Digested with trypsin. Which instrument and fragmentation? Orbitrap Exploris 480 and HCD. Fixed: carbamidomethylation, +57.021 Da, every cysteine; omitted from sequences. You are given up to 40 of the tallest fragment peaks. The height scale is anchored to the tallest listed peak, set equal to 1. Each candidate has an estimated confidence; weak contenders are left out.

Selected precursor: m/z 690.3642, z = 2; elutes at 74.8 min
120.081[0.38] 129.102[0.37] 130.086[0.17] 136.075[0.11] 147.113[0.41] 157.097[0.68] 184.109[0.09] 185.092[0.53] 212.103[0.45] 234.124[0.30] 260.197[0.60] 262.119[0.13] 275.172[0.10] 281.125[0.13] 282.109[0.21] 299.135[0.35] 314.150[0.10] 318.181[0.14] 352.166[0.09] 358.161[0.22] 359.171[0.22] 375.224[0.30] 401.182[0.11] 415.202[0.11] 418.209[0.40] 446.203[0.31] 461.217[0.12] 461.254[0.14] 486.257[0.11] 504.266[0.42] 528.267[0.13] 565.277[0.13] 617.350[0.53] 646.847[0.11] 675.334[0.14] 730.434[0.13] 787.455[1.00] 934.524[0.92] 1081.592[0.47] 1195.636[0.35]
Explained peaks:
mz,ion
147.113,y(1) +K
260.197,y(2) +L
375.224,y(3) +D
504.266,y(4) +E
617.350,y(5) +I
730.434,y(6) +I
787.455,y(7) +G
934.524,y(8) +F
1081.592,y(9) +F
1195.636,y(10) +N
646.847,y(11)²⁺ +P
185.092,b(2) +SP
299.135,b(3) +N
446.203,b(4) +F
129.102,y(1)-H2O
130.086,y(1)-NH3
486.257,y(4)-H2O
281.125,b(3)-H2O
282.109,b(3)-NH3
157.097,a(2)
418.209,a(4)
184.109,int(PN-CO)
212.103,int(PN)
234.124,int(NF-CO)
262.119,int(NF)
318.181,int(FGI)
352.166,int(FFG)
358.161,int(IED)
359.171,int(PNF)
120.081,F immonium
Best candidate: SPNFFGIIEDLK
Certainty: very high
Also possible: none found
Modified residues: none
Monoisotopic mass: 1378.7133 Da
Error: +0.4 ppm
Backbone bonds with an ion: 11 of 11
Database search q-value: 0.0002
Precursor neutral mass: 1378.714 Da
Residues whose order the peaks leave open: none